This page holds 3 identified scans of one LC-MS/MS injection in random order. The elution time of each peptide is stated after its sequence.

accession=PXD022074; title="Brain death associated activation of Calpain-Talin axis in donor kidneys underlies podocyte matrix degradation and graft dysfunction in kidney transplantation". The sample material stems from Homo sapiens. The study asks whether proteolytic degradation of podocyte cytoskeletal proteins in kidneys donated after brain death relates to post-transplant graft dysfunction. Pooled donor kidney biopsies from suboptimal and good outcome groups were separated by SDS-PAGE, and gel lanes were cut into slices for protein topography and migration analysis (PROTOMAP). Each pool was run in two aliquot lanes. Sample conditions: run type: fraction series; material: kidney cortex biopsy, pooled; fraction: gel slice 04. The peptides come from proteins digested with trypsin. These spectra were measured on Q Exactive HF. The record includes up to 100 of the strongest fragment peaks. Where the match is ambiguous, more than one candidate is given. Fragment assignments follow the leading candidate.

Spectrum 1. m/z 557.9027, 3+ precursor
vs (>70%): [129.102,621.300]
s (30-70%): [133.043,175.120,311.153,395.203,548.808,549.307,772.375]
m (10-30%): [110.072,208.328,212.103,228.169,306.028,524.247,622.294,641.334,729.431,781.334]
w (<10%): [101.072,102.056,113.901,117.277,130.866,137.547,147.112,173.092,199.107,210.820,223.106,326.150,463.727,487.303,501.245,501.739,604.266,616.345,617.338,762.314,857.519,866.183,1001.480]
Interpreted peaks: 175.120 y1 | 395.203 y3 | 524.247 y4 | 621.300 y5 | 311.153 y5(2+) | 781.334 y6 | 228.169 b2 | 604.266 y5-NH3 | 101.072 immonium Q | 102.056 immonium E | 133.043 immonium C(cam)
Best candidate: VKMDC(+57.02)QEC(+57.02)PEGYR - 99%
Eluted at 28.8 min

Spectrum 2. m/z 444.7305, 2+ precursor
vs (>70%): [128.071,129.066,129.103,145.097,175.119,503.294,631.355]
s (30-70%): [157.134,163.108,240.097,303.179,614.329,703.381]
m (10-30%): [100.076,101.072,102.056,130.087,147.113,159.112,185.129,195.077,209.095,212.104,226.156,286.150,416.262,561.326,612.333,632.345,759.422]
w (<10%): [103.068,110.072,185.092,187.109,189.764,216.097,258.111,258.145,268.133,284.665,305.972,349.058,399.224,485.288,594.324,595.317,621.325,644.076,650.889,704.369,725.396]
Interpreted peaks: 175.119 y1 | 303.179 y2 | 416.262 y3 | 503.294 y4 | 631.355 y5 | 759.422 y6 | 258.111 b2 | 286.150 y2-NH3 | 485.288 y4-H2O | 614.329 y5-NH3 | 240.097 b2-H2O | 102.056 a1 | 101.072 immonium Q
Best candidate: EQQSLQR - 99%
Eluted at 20.8 min

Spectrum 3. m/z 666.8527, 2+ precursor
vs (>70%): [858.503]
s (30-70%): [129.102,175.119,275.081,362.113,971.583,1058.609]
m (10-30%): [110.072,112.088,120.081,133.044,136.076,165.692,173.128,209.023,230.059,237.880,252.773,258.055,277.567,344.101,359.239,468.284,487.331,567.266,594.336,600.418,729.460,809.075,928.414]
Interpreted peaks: 175.119 y1 | 359.239 y3 | 487.331 y4 | 600.418 y5 | 729.460 y6 | 858.503 y7 | 971.583 y8 | 1058.609 y9 | 275.081 b2 | 362.113 b3 | 258.055 b2-NH3 | 344.101 b3-H2O | 133.044 a1 | 112.088 immonium R-NH3
Best candidate: C(+57.02)NSLEEIKALR - 99%
Eluted at 40.1 min